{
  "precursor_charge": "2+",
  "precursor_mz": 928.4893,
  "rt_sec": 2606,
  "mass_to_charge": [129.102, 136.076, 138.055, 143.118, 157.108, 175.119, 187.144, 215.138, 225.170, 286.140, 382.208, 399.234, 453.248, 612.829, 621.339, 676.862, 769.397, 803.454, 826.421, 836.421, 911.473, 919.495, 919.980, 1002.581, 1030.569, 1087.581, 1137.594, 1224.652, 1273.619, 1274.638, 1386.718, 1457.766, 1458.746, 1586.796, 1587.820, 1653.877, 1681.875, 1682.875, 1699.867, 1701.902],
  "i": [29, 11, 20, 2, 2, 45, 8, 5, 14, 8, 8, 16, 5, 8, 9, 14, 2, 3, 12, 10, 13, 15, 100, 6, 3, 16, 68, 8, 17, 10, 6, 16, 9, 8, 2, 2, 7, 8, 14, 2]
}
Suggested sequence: RIEAIGYQVGHQLSER - 99%
Mods: none; Precursor error: -3.2 ppm; Explained intensity: 63%; Backbone bonds with an ion: 11 of 15; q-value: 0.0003; Observed mass: 1854.964 Da; Residues whose order the peaks leave open: G6-Y7, Q8-V9, L13-E15
Ions assigned: 136.076 = immonium Y, 157.108 = y1-H2O, 175.119 = y1, 382.208 = b3-NH3, 399.234 = b3, 453.248 = b4-NH3, 612.829 = b11^2+, 676.862 = b12^2+, 769.397 = y6, 803.454 = b7, 826.421 = y7, 919.495 = p-H2O^2+, 919.980 = p-NH3^2+, 1002.581 = a9, 1030.569 = b9, 1087.581 = b10, 1224.652 = b11, 1273.619 = y11, 1386.718 = y12, 1457.766 = y13, 1586.796 = y14, 1653.877 = a15, 1681.875 = b15, 1682.875 = y15-NH3, 1699.867 = y15

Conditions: The sample analysed here came from Arabidopsis thaliana. Experimental condition: strain: Col-0; material: roots; treatment: naphthyl acetic acid; dose: 5 µM; time: 3 days after treatment (17 days growth); medium: 0.3x Murashige and Skoog, 1% sucrose, liquid; extract: anti-GFP co-immunoprecipitation of crosslinked microsomes. Proteins were cut into peptides with trypsin. Which instrument? Q Exactive.